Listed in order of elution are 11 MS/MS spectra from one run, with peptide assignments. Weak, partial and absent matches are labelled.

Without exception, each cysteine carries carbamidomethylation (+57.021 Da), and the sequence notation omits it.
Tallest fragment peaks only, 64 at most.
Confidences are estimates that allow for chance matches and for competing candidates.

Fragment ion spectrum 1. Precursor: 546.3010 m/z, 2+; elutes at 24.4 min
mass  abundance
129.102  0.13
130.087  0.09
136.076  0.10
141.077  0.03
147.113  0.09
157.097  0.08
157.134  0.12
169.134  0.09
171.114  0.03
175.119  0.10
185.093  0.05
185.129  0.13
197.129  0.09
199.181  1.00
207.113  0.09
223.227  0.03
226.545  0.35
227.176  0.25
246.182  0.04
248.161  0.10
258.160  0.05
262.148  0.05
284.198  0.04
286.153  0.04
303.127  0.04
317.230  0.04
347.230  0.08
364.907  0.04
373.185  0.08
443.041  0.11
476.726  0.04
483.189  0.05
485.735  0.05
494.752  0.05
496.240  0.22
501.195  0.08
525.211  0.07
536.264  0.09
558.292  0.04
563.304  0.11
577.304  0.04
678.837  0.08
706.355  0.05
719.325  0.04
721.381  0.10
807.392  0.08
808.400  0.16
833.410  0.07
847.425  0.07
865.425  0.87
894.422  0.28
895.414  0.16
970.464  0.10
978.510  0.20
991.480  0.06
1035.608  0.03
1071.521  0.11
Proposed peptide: LLGSSASEVTK - 99%
Mods: none
Bond coverage: 7 of 10
Precursor neutral mass: 1090.587 Da
Order taken from the database: S4-A6, S7-E8
Annotated peaks: [(129.102, "y1-H2O"), (130.087, "y1-NH3"), (147.113, "y1"), (171.114, "int(LG)"), (199.181, "a2"), (227.176, "b2"), (248.161, "y2"), (284.198, "b3"), (347.230, "y3"), (563.304, "y5"), (808.400, "y8"), (847.425, "y9-H2O"), (865.425, "y9"), (978.510, "y10")]

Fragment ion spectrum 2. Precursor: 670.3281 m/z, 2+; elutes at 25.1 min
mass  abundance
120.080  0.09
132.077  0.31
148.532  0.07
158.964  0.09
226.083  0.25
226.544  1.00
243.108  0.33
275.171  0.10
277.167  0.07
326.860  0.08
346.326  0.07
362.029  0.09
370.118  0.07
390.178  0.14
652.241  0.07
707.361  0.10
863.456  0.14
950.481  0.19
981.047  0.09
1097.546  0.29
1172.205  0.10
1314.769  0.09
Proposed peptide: NQFSGVTTTEAGK - 90%
Mods: none
Bond coverage: 5 of 12
Precursor neutral mass: 1338.642 Da
Order taken from the database: N1-Q2, G5-V6, T7-E10, A11-K13
Annotated peaks: [(120.080, "Imm-F"), (226.083, "b2-NH3"), (243.108, "b2"), (275.171, "y3"), (390.178, "b3"), (707.361, "y7"), (863.456, "y9"), (950.481, "y10"), (1097.546, "y11")]

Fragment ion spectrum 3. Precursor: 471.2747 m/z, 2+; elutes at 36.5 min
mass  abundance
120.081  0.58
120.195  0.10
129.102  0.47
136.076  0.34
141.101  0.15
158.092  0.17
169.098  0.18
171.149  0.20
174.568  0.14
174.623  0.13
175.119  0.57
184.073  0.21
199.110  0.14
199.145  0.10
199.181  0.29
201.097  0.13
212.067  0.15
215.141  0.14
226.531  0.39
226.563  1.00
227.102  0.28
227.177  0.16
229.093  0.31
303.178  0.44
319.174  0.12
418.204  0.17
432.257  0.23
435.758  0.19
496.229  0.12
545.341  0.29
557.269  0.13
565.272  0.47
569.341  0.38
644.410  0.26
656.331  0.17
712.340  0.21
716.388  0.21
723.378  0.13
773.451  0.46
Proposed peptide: APEVLLGSR - 99%
Mods: none
Bond coverage: 7 of 8
Precursor neutral mass: 940.535 Da
Order taken from the database: G7-S8
Annotated peaks: [(141.101, "a2"), (158.092, "y1-NH3"), (169.098, "b2"), (175.119, "y1"), (319.174, "y3"), (432.257, "y4"), (435.758, "y8++"), (545.341, "y5"), (644.410, "y6"), (773.451, "y7")]
Another precursor seems to contribute: NNFFDGAR, charge 2, m/z 470.72; its peaks: b2 229.093, y3 303.178, y4 418.204, y5 565.272, y6 712.340

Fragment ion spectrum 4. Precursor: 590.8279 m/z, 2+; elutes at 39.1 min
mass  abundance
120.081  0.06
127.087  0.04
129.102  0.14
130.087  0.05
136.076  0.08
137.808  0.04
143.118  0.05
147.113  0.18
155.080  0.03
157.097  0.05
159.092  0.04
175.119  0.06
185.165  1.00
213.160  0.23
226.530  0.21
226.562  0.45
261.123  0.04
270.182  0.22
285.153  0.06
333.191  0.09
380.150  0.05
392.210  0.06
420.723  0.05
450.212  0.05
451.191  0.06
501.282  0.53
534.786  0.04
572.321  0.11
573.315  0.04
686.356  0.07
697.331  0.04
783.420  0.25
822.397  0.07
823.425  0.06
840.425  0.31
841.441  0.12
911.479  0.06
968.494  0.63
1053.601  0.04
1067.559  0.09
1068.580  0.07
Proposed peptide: IVGAGPNAPAWK - 99%
Mods: none
Bond coverage: 10 of 11
Precursor neutral mass: 1179.641 Da
Order taken from the database: P9-A10
Annotated peaks: [(127.087, "int(GP-CO)"), (129.102, "y1-H2O"), (130.087, "y1-NH3"), (147.113, "y1"), (155.080, "int(GP)"), (157.097, "int(VG)"), (159.092, "Imm-W"), (185.165, "a2"), (213.160, "b2"), (270.182, "b3"), (285.153, "int(VGAG)"), (333.191, "y2"), (392.210, "y7++"), (420.723, "y8++"), (501.282, "y4"), (572.321, "y5"), (686.356, "y6"), (783.420, "y7"), (840.425, "y8"), (911.479, "y9"), (968.494, "y10"), (1067.559, "y11")]

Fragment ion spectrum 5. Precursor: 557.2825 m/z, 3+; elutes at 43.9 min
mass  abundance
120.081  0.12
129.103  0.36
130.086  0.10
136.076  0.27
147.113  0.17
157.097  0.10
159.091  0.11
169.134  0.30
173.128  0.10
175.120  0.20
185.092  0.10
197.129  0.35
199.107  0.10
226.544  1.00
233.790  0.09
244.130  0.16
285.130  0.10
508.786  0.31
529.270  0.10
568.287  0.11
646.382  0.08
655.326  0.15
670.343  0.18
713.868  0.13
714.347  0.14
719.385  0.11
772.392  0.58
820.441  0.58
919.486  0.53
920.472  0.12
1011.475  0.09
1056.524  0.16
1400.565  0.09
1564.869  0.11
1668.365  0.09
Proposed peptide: SGVSPSVHFPNGELSR - 90%
Mods: none
Bond coverage: 5 of 15
Precursor neutral mass: 1668.826 Da
Order taken from the database: S1-V3, P5-V7, H8-F9, P10-S15
Annotated peaks: [(120.081, "Imm-F"), (175.120, "y1"), (244.130, "b3"), (568.287, "int(PSVHF)"), (670.343, "y12++"), (713.868, "y13++"), (772.392, "y7"), (1056.524, "y9")]

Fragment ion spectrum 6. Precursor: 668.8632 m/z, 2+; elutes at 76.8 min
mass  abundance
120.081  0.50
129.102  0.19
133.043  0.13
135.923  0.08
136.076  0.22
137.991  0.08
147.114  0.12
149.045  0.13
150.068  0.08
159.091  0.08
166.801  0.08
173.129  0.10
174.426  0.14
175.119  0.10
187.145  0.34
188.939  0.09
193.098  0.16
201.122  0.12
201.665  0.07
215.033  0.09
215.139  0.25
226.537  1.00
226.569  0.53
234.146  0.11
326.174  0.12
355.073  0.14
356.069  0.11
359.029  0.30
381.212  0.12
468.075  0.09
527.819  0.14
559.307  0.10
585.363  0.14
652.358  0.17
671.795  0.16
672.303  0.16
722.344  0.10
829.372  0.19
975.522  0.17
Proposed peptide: TLFSMATPEVLK - 90%
Mods: none
Bond coverage: 4 of 11
Precursor neutral mass: 1335.712 Da
Order taken from the database: T1-L2, S4-T7, P8-L11
Annotated peaks: [(120.081, "Imm-F"), (129.102, "y1-H2O"), (147.114, "y1"), (187.145, "a2"), (215.139, "b2"), (585.363, "y5"), (975.522, "y9")]

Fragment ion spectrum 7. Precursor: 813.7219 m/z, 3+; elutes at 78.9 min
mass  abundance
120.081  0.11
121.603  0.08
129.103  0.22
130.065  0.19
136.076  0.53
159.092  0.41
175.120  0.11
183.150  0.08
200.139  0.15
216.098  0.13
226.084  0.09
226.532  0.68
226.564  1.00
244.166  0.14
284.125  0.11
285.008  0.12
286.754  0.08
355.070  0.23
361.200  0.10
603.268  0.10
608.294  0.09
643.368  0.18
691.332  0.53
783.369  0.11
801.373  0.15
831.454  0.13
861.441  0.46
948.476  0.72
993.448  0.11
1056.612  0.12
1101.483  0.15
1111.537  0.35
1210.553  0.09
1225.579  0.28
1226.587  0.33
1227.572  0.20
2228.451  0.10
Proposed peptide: ETAKEQNWNLNYAGIAQM(ox)WR - 90%
Mods: oxidation on M18
Bond coverage: 7 of 19
Precursor neutral mass: 2438.144 Da
Order taken from the database: E1-N7, W8-N9, A13-M18
Annotated peaks: [(136.076, "Imm-Y"), (159.092, "Imm-W"), (175.120, "y1"), (284.125, "b3-H2O"), (361.200, "y2"), (783.369, "b7-H2O"), (801.373, "b7"), (948.476, "y8"), (1101.483, "b9"), (1111.537, "y9"), (1225.579, "y10"), (1226.587, "y10 isotope")]

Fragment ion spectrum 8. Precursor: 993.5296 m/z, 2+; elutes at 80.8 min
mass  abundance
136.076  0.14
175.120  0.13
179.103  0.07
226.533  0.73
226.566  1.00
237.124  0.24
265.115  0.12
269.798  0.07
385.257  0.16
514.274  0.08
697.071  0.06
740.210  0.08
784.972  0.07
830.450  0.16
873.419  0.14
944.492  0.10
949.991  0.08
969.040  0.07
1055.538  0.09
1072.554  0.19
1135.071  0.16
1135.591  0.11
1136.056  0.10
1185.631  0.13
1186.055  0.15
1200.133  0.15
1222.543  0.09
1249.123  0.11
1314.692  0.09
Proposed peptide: VLLSEMQIQNPTAAMIAR - 90%
Mods: none
Bond coverage: 5 of 17
Precursor neutral mass: 1985.045 Da
Order taken from the database: V1-Q7, P11-A17
Annotated peaks: [(175.120, "y1"), (830.450, "y8"), (944.492, "y9"), (1072.554, "y10"), (1185.631, "y11")]

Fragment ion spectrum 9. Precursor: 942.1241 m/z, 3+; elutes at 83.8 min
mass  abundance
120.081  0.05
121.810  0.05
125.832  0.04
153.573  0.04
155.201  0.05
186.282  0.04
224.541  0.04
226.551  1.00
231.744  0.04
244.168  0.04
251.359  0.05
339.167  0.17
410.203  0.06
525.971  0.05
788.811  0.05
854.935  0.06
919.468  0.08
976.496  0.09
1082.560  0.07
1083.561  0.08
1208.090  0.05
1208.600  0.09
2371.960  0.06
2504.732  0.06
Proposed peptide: (pyro)-QLNAGDEYIELDRQNPGPQWEQLK - 60%
Precursor neutral mass: 2823.350 Da
Annotated peaks: [(339.167, "b3"), (410.203, "b4"), (854.935, "y14++"), (919.468, "y15++"), (1082.560, "y9"), (1083.561, "y9 isotope"), (1208.090, "y20++"), (1208.600, "y20++ isotope")]

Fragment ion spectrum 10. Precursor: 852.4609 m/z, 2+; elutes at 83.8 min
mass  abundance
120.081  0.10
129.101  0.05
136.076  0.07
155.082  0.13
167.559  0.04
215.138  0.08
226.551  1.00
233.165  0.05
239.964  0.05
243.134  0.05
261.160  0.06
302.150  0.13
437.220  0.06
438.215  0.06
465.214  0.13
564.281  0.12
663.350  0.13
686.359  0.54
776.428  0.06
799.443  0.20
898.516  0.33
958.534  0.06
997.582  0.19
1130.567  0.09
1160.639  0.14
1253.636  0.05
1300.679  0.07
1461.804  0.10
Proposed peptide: EIPGFYVVIPAGGAGTR - 90%
Mods: none
Bond coverage: 7 of 16
Precursor neutral mass: 1702.907 Da
Order taken from the database: E1-I2, P3-F5, P10-G13, A14-R17
Annotated peaks: [(120.081, "Imm-F"), (136.076, "Imm-Y"), (155.082, "int(PG)"), (215.138, "a2"), (243.134, "b2"), (302.150, "int(PGF)"), (465.214, "int(PGFY)"), (564.281, "int(PGFYV)"), (663.350, "int(PGFYVV)"), (686.359, "y8"), (799.443, "y9"), (898.516, "y10"), (997.582, "y11"), (1160.639, "y12"), (1300.679, "b13"), (1461.804, "y15")]

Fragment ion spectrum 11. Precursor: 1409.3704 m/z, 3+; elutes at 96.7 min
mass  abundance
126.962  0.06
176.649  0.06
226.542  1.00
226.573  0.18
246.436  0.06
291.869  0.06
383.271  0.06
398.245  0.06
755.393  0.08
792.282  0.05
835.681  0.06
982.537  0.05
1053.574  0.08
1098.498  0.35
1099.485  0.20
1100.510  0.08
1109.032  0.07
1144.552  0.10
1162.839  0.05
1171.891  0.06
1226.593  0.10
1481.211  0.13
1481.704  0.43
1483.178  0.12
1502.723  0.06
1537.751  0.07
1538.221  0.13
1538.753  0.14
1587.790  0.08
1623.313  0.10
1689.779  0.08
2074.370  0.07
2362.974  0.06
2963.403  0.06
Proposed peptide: AIADDVGLQVAVLPTTASTDAPCSALSVIYKPNGEFESYR - 90%
Mods: only the fixed ones
Bond coverage: 10 of 39
Precursor neutral mass: 4225.089 Da
Order taken from the database: A1-L8, Q9-V10, P14-D20, P22-V28, I29-Y30, P32-R40
Annotated peaks: [(398.245, "int(VGLQ)"), (755.393, "b8"), (982.537, "b10"), (1053.574, "b11"), (1098.498, "y9"), (1100.510, "y19-NH3++"), (1109.032, "y19++"), (1144.552, "y20++"), (1226.593, "y10"), (1481.211, "y27++"), (1481.704, "y27++ isotope"), (1502.723, "y12"), (1537.751, "y28++")]

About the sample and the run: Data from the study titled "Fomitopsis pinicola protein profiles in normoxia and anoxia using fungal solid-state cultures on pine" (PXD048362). Sample from Fomitopsis pinicola. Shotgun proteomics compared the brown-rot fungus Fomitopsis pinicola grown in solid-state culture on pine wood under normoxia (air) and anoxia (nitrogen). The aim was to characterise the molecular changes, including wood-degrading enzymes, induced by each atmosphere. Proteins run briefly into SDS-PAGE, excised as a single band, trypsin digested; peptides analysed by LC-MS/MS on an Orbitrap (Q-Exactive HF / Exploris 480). Cleavage enzyme: trypsin. Run on Orbitrap Exploris 480.